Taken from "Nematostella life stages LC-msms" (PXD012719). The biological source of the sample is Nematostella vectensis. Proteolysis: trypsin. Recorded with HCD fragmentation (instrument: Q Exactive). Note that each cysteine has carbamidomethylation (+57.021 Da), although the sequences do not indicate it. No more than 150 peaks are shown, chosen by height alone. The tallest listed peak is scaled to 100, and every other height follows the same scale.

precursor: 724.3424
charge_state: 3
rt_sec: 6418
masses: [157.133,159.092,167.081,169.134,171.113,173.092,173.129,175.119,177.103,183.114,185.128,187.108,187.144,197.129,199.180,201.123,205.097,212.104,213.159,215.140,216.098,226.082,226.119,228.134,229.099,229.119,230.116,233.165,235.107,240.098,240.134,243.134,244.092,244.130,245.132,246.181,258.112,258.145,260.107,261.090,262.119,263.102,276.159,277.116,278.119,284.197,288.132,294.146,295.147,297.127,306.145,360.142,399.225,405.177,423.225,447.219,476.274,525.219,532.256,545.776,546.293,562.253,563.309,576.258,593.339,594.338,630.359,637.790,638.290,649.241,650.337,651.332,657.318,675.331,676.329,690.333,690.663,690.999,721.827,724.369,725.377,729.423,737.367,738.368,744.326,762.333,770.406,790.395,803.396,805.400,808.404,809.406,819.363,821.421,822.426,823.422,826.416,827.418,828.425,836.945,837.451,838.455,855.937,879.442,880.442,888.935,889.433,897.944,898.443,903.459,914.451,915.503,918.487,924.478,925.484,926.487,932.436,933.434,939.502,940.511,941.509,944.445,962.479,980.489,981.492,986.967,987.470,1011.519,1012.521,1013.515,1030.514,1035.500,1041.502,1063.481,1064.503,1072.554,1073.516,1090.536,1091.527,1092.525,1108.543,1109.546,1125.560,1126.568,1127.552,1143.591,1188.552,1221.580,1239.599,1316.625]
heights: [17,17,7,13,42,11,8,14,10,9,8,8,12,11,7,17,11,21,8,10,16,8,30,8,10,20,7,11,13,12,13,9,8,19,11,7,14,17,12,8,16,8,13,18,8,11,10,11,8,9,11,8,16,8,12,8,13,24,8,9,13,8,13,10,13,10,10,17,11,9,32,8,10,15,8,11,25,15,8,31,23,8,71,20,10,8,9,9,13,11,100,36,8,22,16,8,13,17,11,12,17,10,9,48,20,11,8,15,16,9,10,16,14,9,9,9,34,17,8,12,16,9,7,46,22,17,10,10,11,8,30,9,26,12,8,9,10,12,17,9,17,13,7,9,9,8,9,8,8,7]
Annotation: 808.404 -> y8, 737.367 -> y7, 879.442 -> y9, 980.489 -> y10, 171.113 -> b2, 809.406 -> y8 M+1, 932.436 -> b8, 650.337 -> y6, 226.119 -> internal TAA-18, 981.492 -> y10 M+1, 880.442 -> y9 M+1, 738.368 -> y7 M+1, 244.130 -> internal TAA, 1108.543 -> y11, 258.145 -> y2-18, 933.434 -> b8 M+1, 1091.527 -> y11-17, 399.225 -> b4, 675.331 -> b6, 1109.546 -> y11 M+1, 476.274 -> y4, 803.396 -> b7, 276.159 -> y2, 563.309 -> y5, 546.293 -> b5, 1063.481 -> b9, 1090.536 -> y11-18, 284.197 -> b3, 657.318 -> b6-18, 790.395 -> y8-18, 545.776 -> y11-18^2, 1092.525 -> y11-17 M+1, 1221.580 -> y12-18, 676.329 -> b6 M+1, 1239.599 -> y12, 405.177 -> internal FEQ, 962.479 -> y10-18
Top candidate: VALDFEQEMQTAASSSSIEK
Assignment confidence: 50%
Runners-up: VALDFEQEMQTAASSSSLEK (prob. 50%)
These differ only by I and L, which have the same mass.
Observed mass: 2170.005 Da